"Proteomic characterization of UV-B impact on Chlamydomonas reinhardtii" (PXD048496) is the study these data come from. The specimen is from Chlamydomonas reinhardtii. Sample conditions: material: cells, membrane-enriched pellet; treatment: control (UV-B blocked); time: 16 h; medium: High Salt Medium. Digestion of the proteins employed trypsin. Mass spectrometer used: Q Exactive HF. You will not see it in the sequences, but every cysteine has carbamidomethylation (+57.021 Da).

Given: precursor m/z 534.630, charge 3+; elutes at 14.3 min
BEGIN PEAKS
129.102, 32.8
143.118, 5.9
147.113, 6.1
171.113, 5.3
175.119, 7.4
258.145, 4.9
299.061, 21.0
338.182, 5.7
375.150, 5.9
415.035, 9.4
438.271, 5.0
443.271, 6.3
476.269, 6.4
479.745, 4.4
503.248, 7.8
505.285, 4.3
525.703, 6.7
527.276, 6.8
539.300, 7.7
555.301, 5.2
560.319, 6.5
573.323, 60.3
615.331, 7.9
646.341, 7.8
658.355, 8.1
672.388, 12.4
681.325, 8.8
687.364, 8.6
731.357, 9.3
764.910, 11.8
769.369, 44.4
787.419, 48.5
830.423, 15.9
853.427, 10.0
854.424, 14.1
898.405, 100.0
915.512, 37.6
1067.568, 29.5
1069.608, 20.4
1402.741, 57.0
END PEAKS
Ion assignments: y5 (573.323), y13 (1402.741), y7 (787.419), y8 (915.512), y1-H2O (129.102), y6 (672.388), b7 (687.364), y12^2 (658.355), b5 (503.248), y4 (476.269), y1 (147.113), internal-SSEA (375.150), y2-H2O (258.145)
Putative IDs: {"AKSSEALKDVPSLEK": "near certain"}
Modifications: none; Monoisotopic mass: 1600.8672 Da; Backbone bonds with an ion: 9 of 14; Source protein: ATP synthase subunit beta, mitochondrial (ATP2, P38482); Neutral mass: 1600.868 Da